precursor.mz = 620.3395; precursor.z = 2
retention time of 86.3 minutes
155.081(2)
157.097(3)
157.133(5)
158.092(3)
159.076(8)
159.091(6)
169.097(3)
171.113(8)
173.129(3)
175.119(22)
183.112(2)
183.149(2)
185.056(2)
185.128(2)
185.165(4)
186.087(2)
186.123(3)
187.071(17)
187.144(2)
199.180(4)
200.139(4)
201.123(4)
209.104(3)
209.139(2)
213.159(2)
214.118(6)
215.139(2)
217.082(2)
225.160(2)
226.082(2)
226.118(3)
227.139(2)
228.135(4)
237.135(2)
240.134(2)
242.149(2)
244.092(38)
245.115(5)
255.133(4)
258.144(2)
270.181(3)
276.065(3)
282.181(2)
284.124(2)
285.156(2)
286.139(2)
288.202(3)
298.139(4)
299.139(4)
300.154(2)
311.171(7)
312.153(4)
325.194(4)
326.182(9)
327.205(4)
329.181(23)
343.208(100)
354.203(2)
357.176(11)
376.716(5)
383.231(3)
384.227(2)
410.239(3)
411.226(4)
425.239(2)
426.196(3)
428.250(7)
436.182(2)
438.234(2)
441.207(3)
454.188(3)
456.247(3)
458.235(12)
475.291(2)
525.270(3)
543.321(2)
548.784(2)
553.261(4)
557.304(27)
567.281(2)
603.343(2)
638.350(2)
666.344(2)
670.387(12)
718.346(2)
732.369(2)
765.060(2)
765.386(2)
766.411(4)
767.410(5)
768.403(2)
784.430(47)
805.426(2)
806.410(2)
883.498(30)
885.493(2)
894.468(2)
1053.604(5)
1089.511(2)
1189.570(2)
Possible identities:
1. GEGLVNIVDPAR [confident]
Mods: none; Precursor error: +2.1 ppm; Intensity explained: 74%; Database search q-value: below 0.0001
Interpreted peaks:
158.092: y1-NH3
159.076: a2
169.097: internal PA
171.113: internal GL
175.119: y1
185.165: internal LV-CO
186.123: internal VN-CO
187.071: b2
200.139: internal NI-CO
213.159: internal LV
214.118: internal VN
226.082: b3-H2O
228.135: internal NI
244.092: b3
270.181: internal GLV
284.124: internal DPA
300.154: internal EGL
312.153: internal VDP
326.182: y3-NH3
327.205: internal LVN
329.181: a4
343.208: y3
357.176: b4
384.227: internal GLVN
425.239: internal IVDP
428.250: a5
438.234: b5-H2O
441.207: y4-NH3
456.247: b5
458.235: y4
553.261: b6-NH3
557.304: y5
666.344: b7-NH3
670.387: y6
767.410: y7-NH3
784.430: y7
883.498: y8
1053.604: y10

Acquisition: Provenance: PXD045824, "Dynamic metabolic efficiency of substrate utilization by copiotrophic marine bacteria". Species in the dataset: Alteromonas macleodii and Ruegeria pomeroyi DSS-3. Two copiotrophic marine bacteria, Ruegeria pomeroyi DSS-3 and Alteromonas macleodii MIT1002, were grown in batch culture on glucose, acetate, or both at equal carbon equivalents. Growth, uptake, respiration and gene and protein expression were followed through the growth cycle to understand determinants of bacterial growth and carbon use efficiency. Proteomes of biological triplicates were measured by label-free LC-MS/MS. Sample conditions: strain: DSS-3; material: cells; medium: glucose + acetate. Digestion: trypsin. The peptides were measured on Orbitrap Fusion.